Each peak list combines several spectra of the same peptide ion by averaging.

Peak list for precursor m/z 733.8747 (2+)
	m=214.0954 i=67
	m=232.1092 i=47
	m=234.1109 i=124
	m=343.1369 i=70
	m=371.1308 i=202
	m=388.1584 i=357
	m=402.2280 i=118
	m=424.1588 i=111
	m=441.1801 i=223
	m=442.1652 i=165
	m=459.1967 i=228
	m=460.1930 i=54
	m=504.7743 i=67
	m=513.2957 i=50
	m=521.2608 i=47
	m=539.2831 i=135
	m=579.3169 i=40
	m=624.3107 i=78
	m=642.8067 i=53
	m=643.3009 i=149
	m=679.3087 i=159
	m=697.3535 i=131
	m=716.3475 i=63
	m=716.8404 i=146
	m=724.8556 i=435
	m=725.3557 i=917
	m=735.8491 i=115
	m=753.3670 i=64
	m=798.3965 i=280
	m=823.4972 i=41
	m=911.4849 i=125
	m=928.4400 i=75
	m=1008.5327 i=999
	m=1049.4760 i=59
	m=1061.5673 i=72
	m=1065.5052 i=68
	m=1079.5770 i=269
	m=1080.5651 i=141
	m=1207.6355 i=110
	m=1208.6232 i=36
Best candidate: QMQAPITSAHPASK
Certainty: near certain
Elemental formula: C62H103N19O20S
Calculated monoisotopic mass: 1465.7347 Da
Matched intensity: 79%
Bonds covered: 8 of 13
Labelled peaks: [(1008.5327, "y10"), (725.3557, "p-NH3++"), (724.8556, "p-H2O++"), (388.1584, "b3"), (798.3965, "y8"), (1079.5770, "y11"), (459.1967, "b4"), (441.1801, "b4-H2O"), (371.1308, "b3-NH3"), (442.1652, "b4-NH3"), (1080.5651, "y11 iso1"), (539.2831, "y5"), (697.3535, "y7"), (911.4849, "y9"), (402.2280, "y4"), (1207.6355, "y12"), (928.4400, "b9"), (1061.5673, "y11-H2O"), (1065.5052, "b10"), (504.7743, "y10++"), (753.3670, "b7-NH3"), (460.1930, "b4 iso1"), (232.1092, "a2"), (1208.6232, "y12 iso1")]

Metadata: The biological source of the sample is Zea mays. The spectra were recorded with CID fragmentation.